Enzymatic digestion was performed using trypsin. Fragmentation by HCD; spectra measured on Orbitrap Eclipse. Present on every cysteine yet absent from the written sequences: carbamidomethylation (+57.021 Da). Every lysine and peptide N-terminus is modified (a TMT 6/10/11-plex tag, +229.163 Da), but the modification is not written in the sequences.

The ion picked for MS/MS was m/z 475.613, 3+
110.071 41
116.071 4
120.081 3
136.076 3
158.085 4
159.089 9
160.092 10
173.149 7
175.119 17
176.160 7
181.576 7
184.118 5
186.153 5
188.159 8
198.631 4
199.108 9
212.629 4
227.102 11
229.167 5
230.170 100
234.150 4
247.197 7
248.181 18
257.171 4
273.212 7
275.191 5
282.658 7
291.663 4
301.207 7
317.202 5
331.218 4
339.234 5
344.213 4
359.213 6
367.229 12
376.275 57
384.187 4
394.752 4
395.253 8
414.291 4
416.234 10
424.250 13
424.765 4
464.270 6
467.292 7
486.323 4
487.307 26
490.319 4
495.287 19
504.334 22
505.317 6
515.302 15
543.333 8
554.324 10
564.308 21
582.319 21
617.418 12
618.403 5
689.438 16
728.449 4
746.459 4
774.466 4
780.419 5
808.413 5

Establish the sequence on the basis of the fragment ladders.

A neutral mass of 1423.817 Da follows from the precursor at m/z 475.613 with charge 3+.

y fragments, read from the C-terminus, starting with one water and one proton (19.018):
y1 376.275: +357.257 = K(+229.16)
y2 504.334: +128.059 = Q
y3 617.418: +113.084 = L/I
y4 746.459: +129.041 = E
Taking the last y ion from MH+ leaves 678.37 = an unassigned stretch

The b series is read from the N-terminus and starts from a proton (1.007):
b1 367.229: +366.222 = H with the terminal +229.16
b2 424.250: +57.021 = G
b3 495.287: +71.037 = A
b4 582.319: +87.032 = S
b6 808.413: +226.094 = tentatively E + P, order unknown
MH+ less water exceeds the last b ion by 598.40, corresponding to an unassigned stretch

From b 582.319, y 746.459 and the neutral mass: 97.05 = P

The peptide in the match is HGASPELQK, at 1423.819 Da by calculation. The masses do not tell L from I, so that choice is not read from the ladders.

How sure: 0.99
What each peak is: {"y1": 376.275, "y2": 504.334, "y3": 617.418, "y4": 746.459, "b1": 367.229, "b1(2+)": 184.118, "b2": 424.250, "b2(2+)": 212.629, "b3": 495.287, "b4": 582.319, "b4(2+)": 291.663, "b6": 808.413, "y2-H2O": 486.323, "y2-NH3": 487.307, "y4-H2O": 728.449, "b4-H2O": 564.308, "b4-H2O(2+)": 282.658, "a1": 339.234, "a3": 467.292, "a4": 554.324, "a6": 780.419, "int(PE-CO)": 199.108, "int(PE)": 227.102, "imm H": 110.071, "intact tag": 230.170}